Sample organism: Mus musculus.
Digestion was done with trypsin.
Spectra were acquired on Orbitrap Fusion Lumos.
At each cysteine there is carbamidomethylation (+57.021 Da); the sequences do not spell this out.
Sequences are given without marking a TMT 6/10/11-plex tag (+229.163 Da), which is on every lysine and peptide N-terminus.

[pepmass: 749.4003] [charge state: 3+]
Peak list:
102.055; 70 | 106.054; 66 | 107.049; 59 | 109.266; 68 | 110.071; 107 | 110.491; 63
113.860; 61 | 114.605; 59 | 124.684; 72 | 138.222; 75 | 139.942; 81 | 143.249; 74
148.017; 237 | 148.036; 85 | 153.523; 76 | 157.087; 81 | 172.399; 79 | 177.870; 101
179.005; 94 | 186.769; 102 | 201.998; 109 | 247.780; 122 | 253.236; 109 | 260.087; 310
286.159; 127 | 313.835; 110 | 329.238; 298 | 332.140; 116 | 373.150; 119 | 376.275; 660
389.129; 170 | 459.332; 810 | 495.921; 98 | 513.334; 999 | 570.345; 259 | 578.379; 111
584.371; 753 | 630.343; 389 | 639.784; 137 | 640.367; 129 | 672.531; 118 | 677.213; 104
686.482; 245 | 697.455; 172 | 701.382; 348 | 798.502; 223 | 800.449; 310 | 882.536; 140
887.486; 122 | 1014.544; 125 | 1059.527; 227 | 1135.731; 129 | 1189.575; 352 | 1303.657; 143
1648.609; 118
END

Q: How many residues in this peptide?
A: Its length is 16 residues.

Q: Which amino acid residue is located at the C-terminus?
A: Lysine (K).

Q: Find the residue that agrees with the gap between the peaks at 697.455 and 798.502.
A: The interval measures 101.047 and matches threonine (T), residue mass 101.048.

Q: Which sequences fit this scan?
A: VWDAVSGDELM(ox)TLAHK
Assignment confidence: 0.99

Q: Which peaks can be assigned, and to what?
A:
mz,ion
102.055,Imm-E
110.071,Imm-H
260.087,int. SGD
329.238,b1
373.150,int. WDA
376.275,y1
389.129,int. SGDE
513.334,y2
584.371,y3
630.343,b3
697.455,y4
701.382,b4
798.502,y5
800.449,b5
887.486,b6
1059.527,b8